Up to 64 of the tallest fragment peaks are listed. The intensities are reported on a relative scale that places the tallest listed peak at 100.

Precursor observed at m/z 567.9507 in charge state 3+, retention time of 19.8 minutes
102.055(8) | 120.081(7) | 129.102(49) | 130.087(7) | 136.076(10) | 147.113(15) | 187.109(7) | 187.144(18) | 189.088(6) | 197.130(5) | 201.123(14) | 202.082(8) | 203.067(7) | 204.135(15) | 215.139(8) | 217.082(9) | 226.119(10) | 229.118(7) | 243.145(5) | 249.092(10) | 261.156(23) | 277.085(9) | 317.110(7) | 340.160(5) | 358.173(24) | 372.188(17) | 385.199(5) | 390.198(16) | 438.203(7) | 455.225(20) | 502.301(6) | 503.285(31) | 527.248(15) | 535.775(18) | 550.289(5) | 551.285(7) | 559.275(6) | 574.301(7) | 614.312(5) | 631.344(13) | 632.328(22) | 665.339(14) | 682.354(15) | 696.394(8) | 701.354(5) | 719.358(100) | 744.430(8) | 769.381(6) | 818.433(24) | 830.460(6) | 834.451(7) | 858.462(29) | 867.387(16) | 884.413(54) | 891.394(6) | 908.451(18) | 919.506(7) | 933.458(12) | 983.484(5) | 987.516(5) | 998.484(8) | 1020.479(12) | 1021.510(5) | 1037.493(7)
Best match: KNDPLNSDVSEIENK (confidence 99%)
Mods: none
Precursor error: +5.0 ppm
Share of listed intensity explained: 67%
Backbone bonds with an ion: 12 of 14
Source protein: Polyamine aminopropyltransferase (speE, Q6LWX0)
Location: 239-253
Order not shown by the fragments: K1-N2, L5-N6
Fragment ions: 102.055 Imm-E; 129.102 y1-H2O; 130.087 y1-NH3; 147.113 y1; 187.109 VS internal; 189.088 SE-CO internal; 202.082 NS internal; 203.067 SD internal; 217.082 SE internal; 226.119 b2-NH3; 243.145 b2; 261.156 y2; 317.110 NSD internal; 340.160 b3-H2O; 358.173 b3; 372.188 y3-H2O; 385.199 b7++; 390.198 y3; 438.203 b4-NH3; 455.225 b4; 503.285 y4; 527.248 b10-NH3++; 551.285 b5-NH3; 614.312 y5-H2O; 632.328 y5; 682.354 b6; 701.354 y6-H2O; 719.358 y6; 769.381 b7; 818.433 y7; 867.387 b8-NH3; 884.413 b8; 933.458 y8; 983.484 b9; 1020.479 y9

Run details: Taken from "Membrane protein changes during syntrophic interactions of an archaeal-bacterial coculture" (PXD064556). The study covers Nitratidesulfovibrio vulgaris str. Hildenborough and Methanococcus maripaludis S2. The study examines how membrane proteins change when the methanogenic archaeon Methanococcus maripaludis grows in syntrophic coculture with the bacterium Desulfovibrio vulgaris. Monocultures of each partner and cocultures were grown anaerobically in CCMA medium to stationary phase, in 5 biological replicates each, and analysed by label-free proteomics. Experimental condition: treatment: monoculture; material: whole cells; medium: CCMA medium, anaerobic, 37 °C; time: stationary phase. Peptides were produced with trypsin as the protease. How were the spectra acquired? On Orbitrap Exploris 480, using HCD.